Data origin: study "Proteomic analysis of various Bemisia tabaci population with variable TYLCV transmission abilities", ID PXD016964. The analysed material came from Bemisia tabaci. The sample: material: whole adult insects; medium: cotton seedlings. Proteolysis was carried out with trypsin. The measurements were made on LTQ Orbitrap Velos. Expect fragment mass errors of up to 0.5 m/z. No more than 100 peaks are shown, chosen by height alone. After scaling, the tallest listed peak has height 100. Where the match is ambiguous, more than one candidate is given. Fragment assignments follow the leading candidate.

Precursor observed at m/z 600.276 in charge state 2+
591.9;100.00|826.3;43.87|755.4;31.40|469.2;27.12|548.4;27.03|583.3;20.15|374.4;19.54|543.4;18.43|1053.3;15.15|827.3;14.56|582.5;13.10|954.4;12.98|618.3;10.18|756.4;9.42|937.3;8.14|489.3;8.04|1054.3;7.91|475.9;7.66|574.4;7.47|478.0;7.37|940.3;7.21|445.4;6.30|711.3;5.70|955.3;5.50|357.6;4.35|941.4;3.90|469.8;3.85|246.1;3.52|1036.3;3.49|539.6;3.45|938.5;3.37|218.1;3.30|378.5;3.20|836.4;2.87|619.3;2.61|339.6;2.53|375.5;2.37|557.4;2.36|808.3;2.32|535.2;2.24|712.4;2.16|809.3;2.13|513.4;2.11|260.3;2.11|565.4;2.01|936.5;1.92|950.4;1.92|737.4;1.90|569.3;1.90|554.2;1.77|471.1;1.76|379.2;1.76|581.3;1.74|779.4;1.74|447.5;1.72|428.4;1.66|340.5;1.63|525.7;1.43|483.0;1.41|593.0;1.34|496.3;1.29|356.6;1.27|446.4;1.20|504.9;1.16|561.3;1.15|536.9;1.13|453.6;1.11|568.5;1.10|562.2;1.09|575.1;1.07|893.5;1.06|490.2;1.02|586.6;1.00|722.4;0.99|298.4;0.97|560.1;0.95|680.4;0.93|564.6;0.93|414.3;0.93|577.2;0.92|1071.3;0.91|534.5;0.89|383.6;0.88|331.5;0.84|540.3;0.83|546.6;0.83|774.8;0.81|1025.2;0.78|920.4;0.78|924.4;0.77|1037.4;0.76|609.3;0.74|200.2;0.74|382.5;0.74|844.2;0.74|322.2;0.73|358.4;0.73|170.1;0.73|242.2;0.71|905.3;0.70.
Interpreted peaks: 260.3 [y2] | 374.4 [y3] | 489.3 [y4] | 618.3 [y5] | 755.4 [y6] | 954.4 [y8] | 478.0 [y8^2+] | 543.4 [y9^2+] | 246.1 [b2] | 445.4 [b4] | 582.5 [b5] | 711.3 [b6] | 940.3 [b8] | 1053.3 [b9] | 937.3 [y8-NH3] | 565.4 [b5-NH3] | 218.1 [a2] | 826.3 [y7 or b7] | 375.5 [y3 iso1] | 446.4 [b4 iso1] | 490.2 [y4 iso1] | 619.3 [y5 iso1] | 712.4 [b6 iso1] | 756.4 [y6 iso1] | 938.5 [y8-NH3 iso1] | 941.4 [b8 iso1] | 955.3 [y8 iso1] | 1054.3 [b9 iso1]
Possible identities:
1. NMQAHEDNIK (confidence 0.99)
Modifications: none; Molecular formula: C48H78N16O18S; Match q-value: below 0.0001; Protein: ATP synthase subunit b (BEMITA_LOCUS9379, A0A9P0F666); Location: 168-177; Taxon: Bemisia tabaci; Order taken from the database: Q3-A4